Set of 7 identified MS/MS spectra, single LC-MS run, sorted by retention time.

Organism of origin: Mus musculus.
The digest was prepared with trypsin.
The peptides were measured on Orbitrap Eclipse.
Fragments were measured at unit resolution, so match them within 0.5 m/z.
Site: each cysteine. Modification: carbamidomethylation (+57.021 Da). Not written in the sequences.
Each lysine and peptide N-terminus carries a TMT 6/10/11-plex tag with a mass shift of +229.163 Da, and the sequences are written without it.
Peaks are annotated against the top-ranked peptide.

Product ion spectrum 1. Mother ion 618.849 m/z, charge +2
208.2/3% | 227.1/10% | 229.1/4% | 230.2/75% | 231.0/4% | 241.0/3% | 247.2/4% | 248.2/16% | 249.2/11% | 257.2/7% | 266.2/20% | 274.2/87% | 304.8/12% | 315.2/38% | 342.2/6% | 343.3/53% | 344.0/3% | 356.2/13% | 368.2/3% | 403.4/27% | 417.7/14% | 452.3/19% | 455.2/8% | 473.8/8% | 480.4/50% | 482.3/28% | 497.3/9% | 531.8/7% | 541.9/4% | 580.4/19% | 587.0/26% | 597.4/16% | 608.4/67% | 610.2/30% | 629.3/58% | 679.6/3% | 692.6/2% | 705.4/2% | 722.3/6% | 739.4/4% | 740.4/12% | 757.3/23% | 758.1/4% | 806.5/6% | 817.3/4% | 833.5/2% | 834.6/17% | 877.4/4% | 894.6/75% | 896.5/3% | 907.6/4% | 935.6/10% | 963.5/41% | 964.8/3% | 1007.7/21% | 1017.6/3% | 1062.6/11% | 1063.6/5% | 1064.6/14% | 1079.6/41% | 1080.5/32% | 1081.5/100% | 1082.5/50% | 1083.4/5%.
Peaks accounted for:
m/z 274.2: y2
m/z 403.4: y3
m/z 629.3: y5
m/z 757.3: y6
m/z 894.6: y7
m/z 343.3: b1
m/z 480.4: b2
m/z 608.4: b3
m/z 705.4: b4
m/z 834.6: b5
m/z 963.5: b6
m/z 482.3: b6++
m/z 1062.6: b7
m/z 257.2: y2-NH3
m/z 739.4: y6-H2O
m/z 740.4: y6-NH3
m/z 452.3: a2
m/z 580.4: a3
m/z 806.5: a5
m/z 935.6: a6
m/z 315.2: a1 or y5++
m/z 610.2: precursor-H2O++
m/z 758.1: y6 isotope
m/z 1063.6: b7 isotope
Suggested sequence: LHQPEEVR
Match probability: 0.99
Elemental formula: C51[13C]4H90N15[15N]O16

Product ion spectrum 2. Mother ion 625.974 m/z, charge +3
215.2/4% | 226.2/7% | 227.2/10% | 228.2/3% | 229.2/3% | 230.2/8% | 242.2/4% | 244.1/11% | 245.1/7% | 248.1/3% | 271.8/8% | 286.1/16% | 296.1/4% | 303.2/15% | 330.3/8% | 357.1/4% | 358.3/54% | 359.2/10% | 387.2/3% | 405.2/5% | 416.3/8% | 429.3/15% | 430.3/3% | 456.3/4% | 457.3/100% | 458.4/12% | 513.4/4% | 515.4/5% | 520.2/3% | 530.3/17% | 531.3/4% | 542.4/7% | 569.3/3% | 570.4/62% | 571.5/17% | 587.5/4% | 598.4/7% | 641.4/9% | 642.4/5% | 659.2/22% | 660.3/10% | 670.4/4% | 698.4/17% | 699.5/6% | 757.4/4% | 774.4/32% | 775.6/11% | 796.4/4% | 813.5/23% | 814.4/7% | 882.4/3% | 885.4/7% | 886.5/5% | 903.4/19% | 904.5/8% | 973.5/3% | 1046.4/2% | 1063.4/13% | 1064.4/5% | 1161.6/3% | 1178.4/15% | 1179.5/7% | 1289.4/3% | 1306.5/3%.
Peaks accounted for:
m/z 303.2: y2
m/z 416.3: y3
m/z 530.3: y4
m/z 659.2: y5
m/z 774.4: y6
m/z 903.4: y7
m/z 1063.4: y8
m/z 1178.4: y9
m/z 1306.5: y10
m/z 358.3: b1
m/z 457.3: b2
m/z 570.4: b3
m/z 698.4: b4
m/z 813.5: b5
m/z 973.5: b6
m/z 513.4: y4-NH3
m/z 641.4: y5-H2O
m/z 757.4: y6-NH3
m/z 885.4: y7-H2O
m/z 1046.4: y8-NH3
m/z 796.4: b5-NH3
m/z 429.3: a2
m/z 542.4: a3
m/z 670.4: a4
m/z 286.1: y2-NH3 or b3++
m/z 330.3: a1 or y5++
m/z 359.2: b1 isotope
m/z 458.4: b2 isotope
m/z 531.3: y4 isotope
m/z 571.5: b3 isotope
m/z 660.3: y5 isotope
m/z 699.5: b4 isotope
m/z 775.6: y6 isotope
m/z 814.4: b5 isotope
m/z 886.5: y7-H2O isotope
m/z 904.5: y7 isotope
m/z 1064.4: y8 isotope
m/z 1179.5: y9 isotope
Suggested sequence: QVIQDCEDENIQR
Match probability: 0.99
Elemental formula: C73[13C]4H127N22[15N]O29S

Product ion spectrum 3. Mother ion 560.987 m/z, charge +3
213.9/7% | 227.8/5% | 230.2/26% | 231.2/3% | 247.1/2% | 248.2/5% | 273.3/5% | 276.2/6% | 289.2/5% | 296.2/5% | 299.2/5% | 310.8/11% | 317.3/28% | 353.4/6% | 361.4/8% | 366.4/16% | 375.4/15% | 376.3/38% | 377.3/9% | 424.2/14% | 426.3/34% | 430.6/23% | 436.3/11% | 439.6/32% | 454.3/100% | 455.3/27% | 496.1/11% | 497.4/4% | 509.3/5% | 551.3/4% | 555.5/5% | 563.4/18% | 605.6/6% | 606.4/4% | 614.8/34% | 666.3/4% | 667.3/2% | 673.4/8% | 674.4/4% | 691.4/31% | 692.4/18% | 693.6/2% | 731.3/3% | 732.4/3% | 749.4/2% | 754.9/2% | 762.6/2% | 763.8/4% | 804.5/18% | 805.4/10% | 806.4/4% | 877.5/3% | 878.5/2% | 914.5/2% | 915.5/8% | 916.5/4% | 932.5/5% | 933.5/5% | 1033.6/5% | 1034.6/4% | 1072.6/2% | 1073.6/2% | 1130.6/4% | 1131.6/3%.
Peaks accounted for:
m/z 376.3: y1
m/z 691.4: y3
m/z 804.5: y4
m/z 932.5: y5
m/z 1033.6: y6
m/z 1130.6: y7
m/z 614.8: y8++
m/z 317.3: b1
m/z 454.3: b2
m/z 227.8: b2++
m/z 551.3: b3
m/z 276.2: b3++
m/z 749.4: b5
m/z 375.4: b5++
m/z 877.5: b6
m/z 439.6: b6++
m/z 496.1: b7++
m/z 673.4: y3-H2O
m/z 436.3: b2-H2O
m/z 366.4: b5-H2O++
m/z 289.2: a1
m/z 426.3: a2
m/z 377.3: y1 isotope
m/z 455.3: b2 isotope
m/z 692.4: y3 isotope
m/z 805.4: y4 isotope
m/z 878.5: b6 isotope
m/z 1131.6: y7 isotope
Suggested sequence: SHPPTQLEWK
Match probability: 0.99
Elemental formula: C72[13C]8H123N17[15N]2O20

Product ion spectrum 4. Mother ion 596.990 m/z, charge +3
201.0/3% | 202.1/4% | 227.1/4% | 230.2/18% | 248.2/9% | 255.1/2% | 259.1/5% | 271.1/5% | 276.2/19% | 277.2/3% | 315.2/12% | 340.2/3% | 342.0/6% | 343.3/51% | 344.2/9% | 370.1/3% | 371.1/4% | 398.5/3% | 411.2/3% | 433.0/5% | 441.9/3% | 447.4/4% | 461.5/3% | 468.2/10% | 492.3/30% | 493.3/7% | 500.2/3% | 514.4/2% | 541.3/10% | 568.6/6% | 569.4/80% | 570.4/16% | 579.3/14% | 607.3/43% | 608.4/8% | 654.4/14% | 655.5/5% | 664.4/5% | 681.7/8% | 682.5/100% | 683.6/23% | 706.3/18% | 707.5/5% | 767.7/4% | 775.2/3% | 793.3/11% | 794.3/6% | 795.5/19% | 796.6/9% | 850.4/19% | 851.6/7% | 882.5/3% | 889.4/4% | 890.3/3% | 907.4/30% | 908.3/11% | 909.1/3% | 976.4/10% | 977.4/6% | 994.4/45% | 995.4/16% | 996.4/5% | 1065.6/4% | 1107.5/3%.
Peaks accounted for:
m/z 276.2: y2
m/z 492.3: y4
m/z 607.3: y5
m/z 706.3: y6
m/z 793.3: y7
m/z 850.4: y8
m/z 907.4: y9
m/z 994.4: y10
m/z 1107.5: y11
m/z 343.3: b1
m/z 569.4: b3
m/z 682.5: b4
m/z 795.5: b5
m/z 882.5: b6
m/z 259.1: y2-NH3
m/z 889.4: y9-H2O
m/z 664.4: b4-H2O
m/z 1065.6: b9-H2O
m/z 315.2: a1
m/z 541.3: a3
m/z 654.4: a4
m/z 493.3: y4 isotope
m/z 570.4: b3 isotope
m/z 608.4: y5 isotope
m/z 683.6: b4 isotope
m/z 707.5: y6 isotope
m/z 794.3: y7 isotope
m/z 796.6: b5 isotope
m/z 851.6: y8 isotope
m/z 908.3: y9 isotope
m/z 995.4: y10 isotope
Suggested sequence: IPELLSGGSVDSETR
Match probability: 0.99
Elemental formula: C73[13C]4H130N19[15N]O28

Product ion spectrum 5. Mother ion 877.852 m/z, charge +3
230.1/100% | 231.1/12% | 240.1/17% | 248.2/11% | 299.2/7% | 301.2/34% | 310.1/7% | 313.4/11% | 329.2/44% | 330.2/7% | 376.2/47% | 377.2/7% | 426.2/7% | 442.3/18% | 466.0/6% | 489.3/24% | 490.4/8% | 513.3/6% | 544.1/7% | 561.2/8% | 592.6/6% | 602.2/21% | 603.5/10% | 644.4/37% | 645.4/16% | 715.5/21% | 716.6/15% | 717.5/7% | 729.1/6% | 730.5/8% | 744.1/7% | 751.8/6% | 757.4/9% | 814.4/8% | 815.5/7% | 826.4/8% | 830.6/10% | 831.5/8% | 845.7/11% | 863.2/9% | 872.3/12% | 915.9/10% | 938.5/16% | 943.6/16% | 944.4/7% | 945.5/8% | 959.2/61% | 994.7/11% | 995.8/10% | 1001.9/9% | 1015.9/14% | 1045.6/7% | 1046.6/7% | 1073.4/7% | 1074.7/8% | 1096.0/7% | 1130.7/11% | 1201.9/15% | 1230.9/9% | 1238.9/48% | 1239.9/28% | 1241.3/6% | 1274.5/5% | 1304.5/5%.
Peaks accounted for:
m/z 376.2: y1
m/z 489.3: y2
m/z 715.5: y4
m/z 830.6: y5
m/z 945.5: y6
m/z 751.8: y9++
m/z 938.5: y13++
m/z 994.7: y14++
m/z 329.2: b1
m/z 442.3: b2
m/z 644.4: b4
m/z 757.4: b5
m/z 814.4: b6
m/z 943.6: b7
m/z 744.1: b10++
m/z 959.2: b14++
m/z 1015.9: b15++
m/z 301.2: a1
m/z 377.2: y1 isotope
m/z 490.4: y2 isotope
m/z 645.4: b4 isotope
m/z 944.4: b7 isotope
Suggested sequence: VLSDLGEGEKVTDDIIIK
Match probability: 0.99
Elemental formula: C109[13C]12H206N23[15N]3O37

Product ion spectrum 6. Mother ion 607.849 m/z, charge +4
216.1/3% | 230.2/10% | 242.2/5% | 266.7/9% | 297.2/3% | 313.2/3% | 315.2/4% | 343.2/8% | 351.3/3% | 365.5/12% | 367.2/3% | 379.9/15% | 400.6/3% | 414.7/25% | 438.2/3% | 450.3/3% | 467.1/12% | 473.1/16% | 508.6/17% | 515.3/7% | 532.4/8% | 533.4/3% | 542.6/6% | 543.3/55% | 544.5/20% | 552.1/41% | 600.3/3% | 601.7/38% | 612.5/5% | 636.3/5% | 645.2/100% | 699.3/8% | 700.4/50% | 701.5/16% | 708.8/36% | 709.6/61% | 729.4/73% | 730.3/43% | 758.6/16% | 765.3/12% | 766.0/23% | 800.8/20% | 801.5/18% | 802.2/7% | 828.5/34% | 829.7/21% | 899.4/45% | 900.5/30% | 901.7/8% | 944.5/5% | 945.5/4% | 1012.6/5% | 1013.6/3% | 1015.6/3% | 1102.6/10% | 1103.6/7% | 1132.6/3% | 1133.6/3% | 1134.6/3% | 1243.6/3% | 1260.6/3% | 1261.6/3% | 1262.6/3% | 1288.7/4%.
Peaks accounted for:
m/z 532.4: y2
m/z 266.7: y2++
m/z 758.6: y4
m/z 379.9: y4++
m/z 944.5: y5
m/z 1015.6: y6
m/z 508.6: y6++
m/z 1102.6: y7
m/z 552.1: y7++
m/z 601.7: y8++
m/z 1288.7: y9
m/z 645.2: y9++
m/z 708.8: y10++
m/z 765.3: y11++
m/z 800.8: y12++
m/z 343.2: b1
m/z 543.3: b3
m/z 729.4: b4
m/z 365.5: b4++
m/z 828.5: b5
m/z 414.7: b5++
m/z 899.4: b6
m/z 1012.6: b7
m/z 467.1: y10-H2O+++
m/z 315.2: a1
m/z 473.1: y5++ or y10+++
m/z 533.4: y2 isotope
m/z 544.5: b3 isotope
m/z 730.3: b4 isotope
m/z 900.5: b6 isotope
m/z 945.5: y5 isotope
m/z 1013.6: b7 isotope
m/z 1103.6: y7 isotope
Suggested sequence: LAEWVAIQSVSAWPEKR
Match probability: 0.99
Elemental formula: C107[13C]8H180N26[15N]2O29

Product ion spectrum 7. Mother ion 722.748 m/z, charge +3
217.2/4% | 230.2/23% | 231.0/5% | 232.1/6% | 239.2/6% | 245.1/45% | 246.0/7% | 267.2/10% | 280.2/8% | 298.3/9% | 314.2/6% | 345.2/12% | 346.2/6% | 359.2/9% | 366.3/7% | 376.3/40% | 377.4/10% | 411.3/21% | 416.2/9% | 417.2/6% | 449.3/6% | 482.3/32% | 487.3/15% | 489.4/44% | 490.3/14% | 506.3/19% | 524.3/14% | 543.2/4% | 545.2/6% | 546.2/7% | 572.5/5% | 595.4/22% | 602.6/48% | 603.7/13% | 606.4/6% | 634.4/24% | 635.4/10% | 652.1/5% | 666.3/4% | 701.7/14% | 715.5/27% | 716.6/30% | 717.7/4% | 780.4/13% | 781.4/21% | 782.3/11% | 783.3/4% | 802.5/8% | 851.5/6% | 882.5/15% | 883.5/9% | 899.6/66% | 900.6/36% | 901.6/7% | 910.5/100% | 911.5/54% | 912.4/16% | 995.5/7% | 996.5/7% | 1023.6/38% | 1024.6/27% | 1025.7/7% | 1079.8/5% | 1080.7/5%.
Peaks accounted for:
m/z 376.3: y1
m/z 489.4: y2
m/z 602.6: y3
m/z 715.5: y4
m/z 802.5: y5
m/z 899.6: y6
m/z 524.3: y7++
m/z 572.5: y8++
m/z 359.2: b1
m/z 487.3: b2
m/z 781.4: b4
m/z 910.5: b5
m/z 1023.6: b6
m/z 606.4: a3
m/z 882.5: a5
m/z 995.5: a6
m/z 634.4: b3 or b8++
m/z 377.4: y1 isotope
m/z 490.3: y2 isotope
m/z 603.7: y3 isotope
m/z 782.3: b4 isotope
m/z 900.6: y6 isotope
m/z 911.5: b5 isotope
m/z 1024.6: b6 isotope
Suggested sequence: EQFFEIPM[+15.9949]PSIILK
Match probability: 0.99
Elemental formula: C97[13C]8H166N18[15N]2O26S